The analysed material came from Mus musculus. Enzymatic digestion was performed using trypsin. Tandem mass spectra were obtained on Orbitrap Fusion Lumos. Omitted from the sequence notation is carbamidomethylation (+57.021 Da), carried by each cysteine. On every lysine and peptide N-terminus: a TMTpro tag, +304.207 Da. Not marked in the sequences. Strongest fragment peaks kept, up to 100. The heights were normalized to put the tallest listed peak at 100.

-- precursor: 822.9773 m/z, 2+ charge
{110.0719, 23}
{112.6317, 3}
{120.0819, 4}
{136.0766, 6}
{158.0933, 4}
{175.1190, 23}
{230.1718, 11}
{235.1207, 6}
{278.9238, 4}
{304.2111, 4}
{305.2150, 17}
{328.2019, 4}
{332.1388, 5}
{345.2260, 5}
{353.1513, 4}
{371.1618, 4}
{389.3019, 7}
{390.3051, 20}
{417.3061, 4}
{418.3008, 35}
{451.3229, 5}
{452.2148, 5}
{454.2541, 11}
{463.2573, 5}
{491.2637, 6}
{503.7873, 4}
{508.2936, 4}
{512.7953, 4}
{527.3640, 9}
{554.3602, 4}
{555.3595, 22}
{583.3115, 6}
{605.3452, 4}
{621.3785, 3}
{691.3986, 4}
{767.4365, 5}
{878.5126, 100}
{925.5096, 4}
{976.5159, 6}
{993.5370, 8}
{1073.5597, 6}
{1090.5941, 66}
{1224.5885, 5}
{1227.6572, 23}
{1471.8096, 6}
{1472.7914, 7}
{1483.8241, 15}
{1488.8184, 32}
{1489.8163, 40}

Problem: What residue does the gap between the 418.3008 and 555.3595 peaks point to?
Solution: The step is 137.0587; histidine (H) has residue mass 137.0589 and matches it.

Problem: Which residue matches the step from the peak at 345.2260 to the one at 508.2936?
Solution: Here the gap is 163.0676, a match for tyrosine (Y) with its residue mass of 163.0633.

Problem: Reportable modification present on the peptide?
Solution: No modifications to list.

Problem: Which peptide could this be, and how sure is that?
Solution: {"LHPDGTVLYGLR": "99%"}

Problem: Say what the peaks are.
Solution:
* 110.07 = imm H
* 136.08 = imm Y
* 158.09 = y1-NH3
* 175.12 = y1
* 235.12 = internal-HP
* 305.22 = whole tag
* 328.20 = y3-NH3
* 345.23 = y3
* 390.31 = a1
* 418.30 = b1
* 454.25 = b6-H2O++
* 463.26 = b6++
* 491.26 = y4-NH3
* 503.79 = b7-H2O++
* 508.29 = y4
* 512.80 = b7++
* 527.36 = a2
* 555.36 = b2
* 583.31 = internal-PDGTVL
* 621.38 = y5
* 767.44 = b4
* 878.51 = y8
* 925.51 = b6
* 976.52 = y9-NH3
* 993.54 = y9
* 1073.56 = y10-NH3
* 1090.59 = y10
* 1227.66 = y11

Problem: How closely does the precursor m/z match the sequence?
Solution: The theoretical value, m/z 822.9733, yields a relative error of +4.9 ppm.

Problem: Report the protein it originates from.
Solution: Gamma-aminobutyric acid receptor subunit beta-1 (Gabrb1, P50571), residues 143 to 154 (other genes whose proteins hold it: 2).

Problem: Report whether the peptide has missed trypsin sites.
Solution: Count: 0.

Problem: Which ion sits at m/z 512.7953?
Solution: m/z 512.7953 is due to b7++, that is, the first 7 residues (LHPDGTV), charge 2+.